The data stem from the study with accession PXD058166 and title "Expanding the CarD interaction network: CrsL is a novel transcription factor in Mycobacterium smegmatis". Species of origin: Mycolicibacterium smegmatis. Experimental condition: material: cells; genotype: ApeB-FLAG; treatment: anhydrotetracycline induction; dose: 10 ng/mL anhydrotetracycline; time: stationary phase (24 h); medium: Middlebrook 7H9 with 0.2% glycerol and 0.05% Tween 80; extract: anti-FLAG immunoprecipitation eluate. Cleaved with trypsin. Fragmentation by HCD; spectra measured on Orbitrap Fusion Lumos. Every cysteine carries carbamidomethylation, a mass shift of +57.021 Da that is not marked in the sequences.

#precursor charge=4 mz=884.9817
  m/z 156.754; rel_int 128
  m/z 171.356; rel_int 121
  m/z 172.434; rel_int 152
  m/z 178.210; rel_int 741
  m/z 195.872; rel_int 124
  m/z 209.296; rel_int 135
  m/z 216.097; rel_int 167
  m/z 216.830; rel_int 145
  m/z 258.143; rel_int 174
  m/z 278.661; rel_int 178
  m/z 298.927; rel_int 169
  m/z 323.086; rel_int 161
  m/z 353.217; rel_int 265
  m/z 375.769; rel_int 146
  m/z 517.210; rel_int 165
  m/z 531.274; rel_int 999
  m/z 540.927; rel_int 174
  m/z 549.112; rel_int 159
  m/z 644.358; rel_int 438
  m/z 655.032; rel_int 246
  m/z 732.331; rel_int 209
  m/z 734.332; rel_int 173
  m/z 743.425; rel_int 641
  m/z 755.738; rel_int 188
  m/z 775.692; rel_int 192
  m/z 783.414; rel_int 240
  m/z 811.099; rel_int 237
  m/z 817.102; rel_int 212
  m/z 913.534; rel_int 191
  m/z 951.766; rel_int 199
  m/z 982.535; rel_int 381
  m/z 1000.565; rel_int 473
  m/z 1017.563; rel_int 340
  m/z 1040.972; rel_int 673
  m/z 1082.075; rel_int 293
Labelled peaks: 531.274 y5, 644.358 y6, 743.425 y7, 913.534 y9, 1000.565 y10, 258.143 b3, 655.032 b18 3+, 1017.563 b19 2+, 1082.075 b20 2+, 982.535 y10-H2O, 216.097 internal-ASG
Interpretation: ASVNIKPLEDKILVQANEAETTTASGLVIPDTAK
Assignment confidence: strong
PTMs: none; Molecular formula: C154H262N40O54; Theoretical neutral mass: 3535.8985 Da; Error: -0.2 ppm; Share of listed intensity explained: 45%; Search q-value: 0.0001; Species: Mycolicibacterium smegmatis; Stretches of unproven order: A1-V3, N4-E18, T21-A24, G26-L27, P30-K34